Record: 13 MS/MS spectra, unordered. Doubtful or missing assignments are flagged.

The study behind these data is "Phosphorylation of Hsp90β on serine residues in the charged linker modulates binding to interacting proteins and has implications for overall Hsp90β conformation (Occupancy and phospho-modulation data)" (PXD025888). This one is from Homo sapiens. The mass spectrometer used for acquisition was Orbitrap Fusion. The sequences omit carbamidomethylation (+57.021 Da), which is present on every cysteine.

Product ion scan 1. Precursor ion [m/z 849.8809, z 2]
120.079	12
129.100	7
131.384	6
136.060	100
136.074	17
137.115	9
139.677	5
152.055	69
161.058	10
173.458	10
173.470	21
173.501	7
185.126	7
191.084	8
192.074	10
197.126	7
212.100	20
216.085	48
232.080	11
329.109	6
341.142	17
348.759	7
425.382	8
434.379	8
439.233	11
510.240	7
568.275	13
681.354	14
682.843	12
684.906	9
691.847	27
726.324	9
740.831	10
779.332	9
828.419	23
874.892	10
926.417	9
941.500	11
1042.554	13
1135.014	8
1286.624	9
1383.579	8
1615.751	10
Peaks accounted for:
ion	m/z
y(6)	779.332
y(7) +F	926.417
y(11)	1383.579
y(12)²⁺ +P	740.831
y(1)-H2O	137.115
y(4)-H3PO4	439.233
y(5)-H3PO4	568.275
y(6)-H3PO4	681.354
y(7)-H3PO4	828.419
y(8)-H3PO4	941.500
y(9)-H3PO4	1042.554
y(12)-H3PO4²⁺	691.847
a(2)	191.084
int. PNE	341.142
immonium F	120.079
Best match: MSPNETLFLES[Phospho]TNK[Label:13C(6)15N(2)]
Conf.: leaning, 75%
Other contenders: MSPNETLFLEST[Phospho]NK[Label:13C(6)15N(2)] [doubtful, 25%]
Same sequence; the site is what is uncertain.

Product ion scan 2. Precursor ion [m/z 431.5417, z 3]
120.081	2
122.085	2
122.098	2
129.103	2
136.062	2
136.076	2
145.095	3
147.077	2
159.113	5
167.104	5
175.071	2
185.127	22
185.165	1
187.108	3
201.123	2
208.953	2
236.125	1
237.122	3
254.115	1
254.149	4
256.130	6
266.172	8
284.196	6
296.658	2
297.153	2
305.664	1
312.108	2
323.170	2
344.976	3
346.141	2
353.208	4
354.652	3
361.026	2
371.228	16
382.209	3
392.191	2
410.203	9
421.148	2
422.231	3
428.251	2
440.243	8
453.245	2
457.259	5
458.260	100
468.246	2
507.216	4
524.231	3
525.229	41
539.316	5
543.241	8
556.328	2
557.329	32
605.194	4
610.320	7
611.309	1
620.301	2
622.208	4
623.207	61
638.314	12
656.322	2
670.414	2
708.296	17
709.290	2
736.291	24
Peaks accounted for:
ion	m/z
y(1) +R[Label:13C(6)15N(4)]	185.127
y(2) +V	284.196
y(3) +S	371.228
y(4) +S	458.260
y(5) +V	557.329
y(6) +I	670.414
b(2) +SR[Label:13C(6)15N(4)]	254.149
b(3) +S[Phospho]	421.148
b(5) +SD	623.207
b(5)²⁺	312.108
b(6) +I	736.291
y(4)-H2O	440.243
y(5)-H2O	539.316
b(2)-NH3	237.122
b(3)-H3PO4	323.170
b(4)-H3PO4	410.203
b(5)-H3PO4	525.229
b(5)-H2O	605.194
b(6)-H3PO4	638.314
a(6)	708.296
int. SS-CO	147.077
int. VS-CO	159.113
int. SS	175.071
int. VS	187.108
a(6)+i	709.290
Best match: SR[Label:13C(6)15N(4)]S[Phospho]SDIVSSVR[Label:13C(6)15N(4)]
Conf.: fairly confident, 90%
Other contenders: SR[Label:13C(6)15N(4)]SS[Phospho]DIVSSVR[Label:13C(6)15N(4)] [doubtful, 5%]
Same sequence; the site is what is uncertain.

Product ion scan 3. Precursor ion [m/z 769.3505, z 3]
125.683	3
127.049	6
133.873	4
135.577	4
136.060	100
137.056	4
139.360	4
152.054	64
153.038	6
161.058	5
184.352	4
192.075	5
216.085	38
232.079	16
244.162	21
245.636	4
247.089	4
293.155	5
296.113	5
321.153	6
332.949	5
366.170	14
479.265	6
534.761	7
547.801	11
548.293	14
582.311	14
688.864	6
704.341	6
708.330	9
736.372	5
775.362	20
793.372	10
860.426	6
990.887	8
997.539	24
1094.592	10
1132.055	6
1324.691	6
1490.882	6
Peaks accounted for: no assignments
Best match: unknown

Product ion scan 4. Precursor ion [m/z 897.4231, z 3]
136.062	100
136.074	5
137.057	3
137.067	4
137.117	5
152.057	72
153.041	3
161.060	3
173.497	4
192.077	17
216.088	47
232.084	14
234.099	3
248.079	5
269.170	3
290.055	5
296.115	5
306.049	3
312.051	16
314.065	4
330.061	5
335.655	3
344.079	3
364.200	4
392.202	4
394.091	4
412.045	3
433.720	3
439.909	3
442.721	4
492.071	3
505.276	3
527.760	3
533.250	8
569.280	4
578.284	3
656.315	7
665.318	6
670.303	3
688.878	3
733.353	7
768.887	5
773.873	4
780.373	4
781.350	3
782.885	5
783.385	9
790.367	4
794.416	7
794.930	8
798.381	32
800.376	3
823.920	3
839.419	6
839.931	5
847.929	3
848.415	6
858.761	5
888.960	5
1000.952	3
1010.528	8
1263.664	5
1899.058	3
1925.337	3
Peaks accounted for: no assignments
Best match: unknown

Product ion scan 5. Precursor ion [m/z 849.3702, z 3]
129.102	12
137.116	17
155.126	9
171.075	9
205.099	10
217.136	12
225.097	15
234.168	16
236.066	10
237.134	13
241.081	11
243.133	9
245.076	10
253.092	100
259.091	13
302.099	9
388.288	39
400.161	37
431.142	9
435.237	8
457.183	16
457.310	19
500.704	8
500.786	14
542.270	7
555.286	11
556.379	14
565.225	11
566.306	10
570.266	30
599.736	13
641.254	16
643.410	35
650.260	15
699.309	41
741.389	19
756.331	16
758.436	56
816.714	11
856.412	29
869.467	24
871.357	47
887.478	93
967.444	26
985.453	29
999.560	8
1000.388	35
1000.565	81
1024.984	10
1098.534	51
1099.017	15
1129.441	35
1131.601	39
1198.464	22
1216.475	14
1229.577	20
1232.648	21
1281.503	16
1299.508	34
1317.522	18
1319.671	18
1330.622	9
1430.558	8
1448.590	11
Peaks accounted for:
ion	m/z
y(1) +K[Label:13C(6)15N(2)]	155.126
y(3) +PK[Label:13C(6)15N(2)]	388.288
y(4) +S[Phospho]	555.286
y(6) +SV	741.389
y(7) +D	856.412
y(8) +E	985.453
y(9) +L	1098.534
y(10) +M	1229.577
y(11) +T	1330.622
b(2) +DH	253.092
b(3) +F	400.161
b(4) +G	457.183
b(5) +L	570.266
b(6) +E	699.309
b(7) +G	756.331
b(8) +D	871.357
b(9) +E	1000.388
b(9)²⁺	500.704
b(10) +E	1129.441
b(10)²⁺	565.225
b(11) +S	1216.475
b(12) +T	1317.522
y(1)-H2O	137.116
y(4)-H3PO4	457.310
y(5)-H3PO4	556.379
y(6)-H3PO4	643.410
y(7)-H3PO4	758.436
y(8)-H3PO4	887.478
y(8)-H2O	967.444
y(9)-H3PO4	1000.565
y(9)-H3PO4²⁺	500.786
y(10)-H3PO4	1131.601
y(10)-H3PO4²⁺	566.306
y(11)-H3PO4	1232.648
y(12)-H3PO4	1319.671
y(19)-H3PO4²⁺	1024.984
b(11)-H2O	1198.464
b(11)-H2O²⁺	599.736
b(12)-H2O	1299.508
b(12)-H2O²⁺	650.260
b(13)-H2O	1430.558
a(2)	225.097
a(5)	542.270
precursor-H3PO4³⁺	816.714
int. FG	205.099
int. PK[Label:13C(6)15N(2)]	234.168
int. EE-H2O	241.081
int. LE	243.133
int. DE	245.076
int. EE	259.091
int. EGD	302.099
int. EGDE	431.142
Best match: DHFGLEGDEESTMLEDSVS[Phospho]PK[Label:13C(6)15N(2)]K[Label:13C(6)15N(2)]
Conf.: confident, 99%

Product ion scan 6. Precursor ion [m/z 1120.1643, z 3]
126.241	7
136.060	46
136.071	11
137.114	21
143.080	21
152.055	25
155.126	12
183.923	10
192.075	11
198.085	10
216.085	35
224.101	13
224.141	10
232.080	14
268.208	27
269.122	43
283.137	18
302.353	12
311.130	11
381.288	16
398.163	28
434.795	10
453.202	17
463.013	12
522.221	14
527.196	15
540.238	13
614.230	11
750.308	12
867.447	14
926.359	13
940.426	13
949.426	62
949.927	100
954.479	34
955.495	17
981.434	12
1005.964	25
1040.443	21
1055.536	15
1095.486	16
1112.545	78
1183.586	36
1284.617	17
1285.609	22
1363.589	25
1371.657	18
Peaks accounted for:
ion	m/z
y(1) +K[Label:13C(6)15N(2)]	155.126
y(2) +L	268.208
y(3) +I	381.288
y(7)	867.447
y(8) +S	954.479
y(9) +T	1055.536
y(10) +G	1112.545
y(11) +A	1183.586
y(12) +T	1284.617
y(13) +S	1371.657
y(18)²⁺	949.426
y(19)²⁺ +L	1005.964
b(2) +AA	143.080
y(1)-H2O	137.114
y(18)-H2O²⁺	940.426
b(4)-H3PO4	269.122
b(6)-H3PO4	453.202
b(7)-H3PO4	540.238
b(14)-H3PO4	1363.589
int. PGQ	283.137
int. PGQD	398.163
int. PGQDE	527.196
int. PGQDES	614.230
y(18)²⁺+i	949.927
y(8)+i	955.495
y(12)+i	1285.609
Best match: AAGS[Phospho]PSSSDQDEK[Label:13C(6)15N(2)]LPGQDESTAGTSEQNDILK[Label:13C(6)15N(2)]
Conf.: leaning, 80%
Other contenders: AAGSPSSS[Phospho]DQDEK[Label:13C(6)15N(2)]LPGQDESTAGTSEQNDILK[Label:13C(6)15N(2)] [doubtful, 5%]; AAGSPSS[Phospho]SDQDEK[Label:13C(6)15N(2)]LPGQDESTAGTSEQNDILK[Label:13C(6)15N(2)] [doubtful, 5%]; AAGSPS[Phospho]SSDQDEK[Label:13C(6)15N(2)]LPGQDESTAGTSEQNDILK[Label:13C(6)15N(2)] [doubtful, 5%]
Same sequence; the site is what is uncertain.

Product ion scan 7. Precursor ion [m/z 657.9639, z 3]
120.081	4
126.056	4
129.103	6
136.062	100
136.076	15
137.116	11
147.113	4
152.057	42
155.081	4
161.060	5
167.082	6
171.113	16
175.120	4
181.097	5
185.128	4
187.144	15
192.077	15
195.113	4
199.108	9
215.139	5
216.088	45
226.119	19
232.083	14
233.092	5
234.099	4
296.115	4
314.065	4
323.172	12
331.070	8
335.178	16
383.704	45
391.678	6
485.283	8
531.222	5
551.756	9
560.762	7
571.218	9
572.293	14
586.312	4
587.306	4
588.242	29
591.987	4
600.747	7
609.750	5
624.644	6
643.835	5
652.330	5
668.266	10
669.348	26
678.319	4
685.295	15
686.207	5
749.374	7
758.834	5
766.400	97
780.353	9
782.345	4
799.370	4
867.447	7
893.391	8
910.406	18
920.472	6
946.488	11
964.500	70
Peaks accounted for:
ion	m/z
y(1) +R	175.120
y(4) +PHY	572.293
y(5) +P	669.348
y(5)²⁺	335.178
y(6) +P	766.400
y(6)²⁺	383.704
y(7) +T	867.447
y(8) +P	964.500
y(11)²⁺ +PPQ	643.835
b(2) +YS[Phospho]	331.070
y(6)-NH3	749.374
y(8)-H2O	946.488
y(10)-H2O²⁺	586.312
b(2)-H3PO4	233.092
b(5)-H3PO4	531.222
b(6)-H3PO4	588.242
b(7)-H3PO4	685.295
b(8)-H3PO4	782.345
b(9)-H3PO4	910.406
int. GP	155.081
int. PT-CO	171.113
int. PT-H2O	181.097
int. PP	195.113
int. PT	199.108
int. PQ	226.119
int. PPQ	323.172
immonium Y	136.076
Best match: YS[Phospho]PSNGPPQPTPPPHYR
Conf.: fairly confident, 95%
Other contenders: YSPS[Phospho]NGPPQPTPPPHYR [doubtful, 5%]
Same sequence; the site is what is uncertain.

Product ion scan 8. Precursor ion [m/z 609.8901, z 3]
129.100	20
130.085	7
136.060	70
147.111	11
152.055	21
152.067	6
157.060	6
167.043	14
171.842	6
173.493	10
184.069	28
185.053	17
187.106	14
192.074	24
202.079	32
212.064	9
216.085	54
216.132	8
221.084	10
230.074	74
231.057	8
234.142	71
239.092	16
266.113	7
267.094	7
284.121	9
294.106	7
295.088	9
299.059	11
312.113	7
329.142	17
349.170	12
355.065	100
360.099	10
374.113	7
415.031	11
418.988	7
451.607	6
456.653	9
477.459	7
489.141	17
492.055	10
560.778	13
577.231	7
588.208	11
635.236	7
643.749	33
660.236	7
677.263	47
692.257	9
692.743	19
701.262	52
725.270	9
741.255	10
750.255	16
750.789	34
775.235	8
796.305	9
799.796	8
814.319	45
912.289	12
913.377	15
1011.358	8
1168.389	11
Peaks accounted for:
ion	m/z
y(1) +K	147.111
y(2) +S	234.142
y(3) +D	349.170
y(7)	775.235
y(8) +H	912.289
y(8)²⁺	456.653
y(9) +V	1011.358
y(11)²⁺ +EE	635.236
y(12)²⁺ +D	692.743
y(13)²⁺ +D	750.255
y(14)²⁺ +V	799.796
b(2) +ND	230.074
b(3) +V	329.142
y(1)-H2O	129.100
y(1)-NH3	130.085
y(2)-H2O	216.132
y(7)-H3PO4	677.263
y(8)-H3PO4	814.319
y(9)-H3PO4	913.377
y(12)-H3PO4²⁺	643.749
y(13)-H3PO4²⁺	701.262
y(13)-H2O²⁺	741.255
y(14)-H3PO4²⁺	750.789
b(2)-H2O	212.064
b(3)-NH3	312.113
a(2)	202.079
precursor-H3PO4³⁺	577.231
int. DD	231.057
int. DDE	360.099
int. DEE	374.113
int. DDEE	489.141
Best match: NDVDDEEVHGS[Phospho]SDDSK
Conf.: tentative, 50%
Other contenders: NDVDDEEVHGSS[Phospho]DDSK [tentative, 45%]
Same sequence; the site is what is uncertain.

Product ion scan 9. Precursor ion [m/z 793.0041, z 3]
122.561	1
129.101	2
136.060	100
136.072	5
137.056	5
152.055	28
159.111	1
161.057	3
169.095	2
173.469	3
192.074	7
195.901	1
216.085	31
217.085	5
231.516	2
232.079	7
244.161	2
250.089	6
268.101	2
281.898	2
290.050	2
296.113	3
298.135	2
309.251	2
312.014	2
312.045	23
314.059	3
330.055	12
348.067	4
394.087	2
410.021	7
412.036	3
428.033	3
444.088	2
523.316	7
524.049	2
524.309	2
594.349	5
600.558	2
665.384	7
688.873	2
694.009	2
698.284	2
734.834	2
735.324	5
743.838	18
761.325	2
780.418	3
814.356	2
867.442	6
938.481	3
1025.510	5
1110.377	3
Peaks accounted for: no assignments
Best match: none found

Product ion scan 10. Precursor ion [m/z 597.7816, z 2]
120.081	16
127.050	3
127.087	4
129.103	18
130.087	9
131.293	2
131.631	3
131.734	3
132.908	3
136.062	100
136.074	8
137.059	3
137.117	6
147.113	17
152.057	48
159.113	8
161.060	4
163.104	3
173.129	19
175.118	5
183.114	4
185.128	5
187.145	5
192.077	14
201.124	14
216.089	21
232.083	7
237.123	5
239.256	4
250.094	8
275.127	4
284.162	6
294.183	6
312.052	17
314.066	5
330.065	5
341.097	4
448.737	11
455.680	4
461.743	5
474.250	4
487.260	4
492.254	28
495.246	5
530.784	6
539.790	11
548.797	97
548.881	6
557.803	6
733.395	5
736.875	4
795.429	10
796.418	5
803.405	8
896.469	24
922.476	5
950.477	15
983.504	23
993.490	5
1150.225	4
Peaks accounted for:
ion	m/z
y(1) +K	147.113
y(2) +F	294.183
b(2) +LS	201.124
y(1)-H2O	129.103
y(1)-NH3	130.087
y(4)-H2O	492.254
y(6)-H2O	795.429
y(6)-NH3	796.418
y(7)-H3PO4	896.469
y(7)-H3PO4²⁺	448.737
y(8)-H3PO4	983.504
b(2)-H2O	183.114
b(3)-H3PO4	284.162
b(7)-H3PO4	803.405
b(8)-H3PO4	950.477
a(2)	173.129
precursor-H3PO4²⁺	548.797
immonium F	120.081
Best match: LST[Phospho]FRESFK
Conf.: leaning, 75%
Other contenders: LSTFRES[Phospho]FK [doubtful, 20%]
Same sequence; the site is what is uncertain.

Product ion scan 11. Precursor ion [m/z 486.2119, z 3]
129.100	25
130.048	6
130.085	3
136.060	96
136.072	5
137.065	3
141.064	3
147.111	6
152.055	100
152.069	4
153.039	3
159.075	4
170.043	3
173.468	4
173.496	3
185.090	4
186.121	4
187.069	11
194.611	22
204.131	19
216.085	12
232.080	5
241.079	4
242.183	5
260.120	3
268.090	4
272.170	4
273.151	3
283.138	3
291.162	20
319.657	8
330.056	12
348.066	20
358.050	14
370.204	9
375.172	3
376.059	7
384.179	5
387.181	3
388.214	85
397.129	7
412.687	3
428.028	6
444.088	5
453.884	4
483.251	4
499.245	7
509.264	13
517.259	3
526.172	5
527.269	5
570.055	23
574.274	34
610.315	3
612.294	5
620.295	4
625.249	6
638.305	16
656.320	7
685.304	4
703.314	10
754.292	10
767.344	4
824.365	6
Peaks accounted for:
ion	m/z
y(1) +K	147.111
y(2) +G	204.131
y(3) +S	291.162
y(4) +P	388.214
y(4)²⁺	194.611
y(5) +E	517.259
y(6) +G	574.274
y(7) +E	703.314
b(2) +KL	242.183
b(5) +TS[Phospho]D	625.249
b(6) +E	754.292
y(1)-H2O	129.100
y(1)-NH3	130.085
y(2)-H2O	186.121
y(3)-H2O	273.151
y(4)-H2O	370.204
y(5)-H2O	499.245
y(7)-H2O	685.304
b(5)-H3PO4	527.269
b(6)-H3PO4	656.320
Best match: KLTS[Phospho]DEEGEPSGK
Conf.: leaning, 70%
Other contenders: KLT[Phospho]SDEEGEPSGK [doubtful, 30%]
Same sequence; the site is what is uncertain.

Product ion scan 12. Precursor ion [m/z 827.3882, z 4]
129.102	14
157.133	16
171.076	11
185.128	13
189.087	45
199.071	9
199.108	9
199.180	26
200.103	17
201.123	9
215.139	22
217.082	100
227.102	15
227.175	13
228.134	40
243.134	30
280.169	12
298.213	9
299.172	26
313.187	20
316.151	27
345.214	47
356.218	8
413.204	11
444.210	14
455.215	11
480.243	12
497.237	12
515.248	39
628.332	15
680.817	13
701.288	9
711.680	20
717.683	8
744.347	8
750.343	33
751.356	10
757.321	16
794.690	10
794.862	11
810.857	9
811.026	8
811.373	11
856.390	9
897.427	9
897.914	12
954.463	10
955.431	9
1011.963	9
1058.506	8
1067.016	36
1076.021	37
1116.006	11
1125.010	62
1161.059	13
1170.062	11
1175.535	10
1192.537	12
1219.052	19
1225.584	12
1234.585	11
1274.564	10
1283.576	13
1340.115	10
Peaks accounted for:
ion	m/z
y(3) +PTK	345.214
y(7)	757.321
y(11)	1192.537
y(16)²⁺	897.914
y(17)²⁺ +D	955.431
y(18)²⁺ +L	1011.963
y(20)²⁺ +PE	1125.010
y(20)³⁺	750.343
y(21)²⁺ +T	1175.535
y(22)²⁺ +S	1219.052
y(23)²⁺ +E	1283.576
y(24)²⁺ +I	1340.115
b(2) +SE	217.082
b(3) +V	316.151
b(4) +Q	444.210
b(5) +A	515.248
b(6) +I	628.332
y(1)-H2O	129.102
y(20)-H3PO4²⁺	1076.021
y(20)-H2O²⁺	1116.006
y(22)-H3PO4²⁺	1170.062
y(23)-H3PO4²⁺	1234.585
y(23)-H2O²⁺	1274.564
b(2)-H2O	199.071
b(5)-H2O	497.237
a(2)	189.087
int. AI-CO	157.133
int. AI	185.128
int. TP	199.108
int. II-CO	199.180
int. QA	200.103
int. LS	201.123
int. IE-CO	215.139
int. PE	227.102
int. II	227.175
int. VQ	228.134
int. IE	243.134
int. AII	298.213
int. VQA	299.172
int. QAI	313.187
int. IIE	356.218
int. PELD	455.215
int. PELDMD	701.288
Best match: SEVQAIIESTPELDMDKDLSGYKGSST[Phospho]PTK
Conf.: doubtful, 35%
Other contenders: SEVQAIIESTPELDMDKDLSGYKGS[Phospho]STPTK [doubtful, 30%]; SEVQAIIESTPELDMDKDLSGYKGSS[Phospho]TPTK [doubtful, 25%]; SEVQAIIESTPELDMDKDLSGY[Phospho]KGSSTPTK [doubtful, 5%]
Same sequence; the site is what is uncertain.

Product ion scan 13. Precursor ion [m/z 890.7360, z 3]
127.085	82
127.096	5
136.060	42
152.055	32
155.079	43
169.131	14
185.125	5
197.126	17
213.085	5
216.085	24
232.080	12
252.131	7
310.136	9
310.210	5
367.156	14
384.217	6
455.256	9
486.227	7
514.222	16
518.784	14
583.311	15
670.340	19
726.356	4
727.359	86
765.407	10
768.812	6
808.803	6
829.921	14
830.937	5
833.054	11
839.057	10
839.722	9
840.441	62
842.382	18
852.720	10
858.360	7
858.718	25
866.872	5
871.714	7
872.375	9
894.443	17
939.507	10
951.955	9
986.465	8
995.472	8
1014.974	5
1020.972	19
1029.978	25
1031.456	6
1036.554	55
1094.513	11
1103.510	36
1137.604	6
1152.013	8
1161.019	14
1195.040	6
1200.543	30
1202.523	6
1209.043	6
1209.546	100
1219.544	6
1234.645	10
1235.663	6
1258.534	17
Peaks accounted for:
ion	m/z
y(1) +R[Label:13C(6)15N(4)]	185.125
y(4) +AAG	384.217
y(5) +A	455.256
y(7) +GA	583.311
y(8) +S	670.340
y(9) +G	727.359
y(10) +L	840.441
y(11) +V	939.507
y(12) +P	1036.554
y(12)²⁺	518.784
y(13) +T	1137.604
y(14) +P	1234.645
y(16)²⁺ +R[Label:13C(6)15N(4)]E	765.407
y(17)²⁺ +E	829.921
y(18)²⁺ +E	894.443
y(19)²⁺ +D	951.955
y(20)²⁺ +S	995.472
y(24)²⁺	1258.534
y(25)³⁺ +P	871.714
b(2) +GP	155.079
b(3) +P	252.131
b(4) +D	367.156
b(5) +F	514.222
y(20)-H2O²⁺	986.465
y(21)-H3PO4²⁺	1029.978
y(22)-H3PO4²⁺	1103.510
y(23)-H3PO4²⁺	1161.019
y(24)-H3PO4²⁺	1209.546
b(14)-H3PO4²⁺	768.812
b(14)-H2O²⁺	808.803
b(16)-H3PO4²⁺	866.872
a(2)	127.085
a(5)	486.227
int. PV-CO	169.131
int. PV	197.126
int. PD	213.085
int. PPD	310.136
int. PVL	310.210
y(14)+i	1235.663
Best match: GPPDFS[Phospho]SDEER[Label:13C(6)15N(4)]EPTPVLGSGAAAAGR[Label:13C(6)15N(4)]
Conf.: tentative, 50%
Other contenders: GPPDFSS[Phospho]DEER[Label:13C(6)15N(4)]EPTPVLGSGAAAAGR[Label:13C(6)15N(4)] [tentative, 50%]
Same sequence; the site is what is uncertain.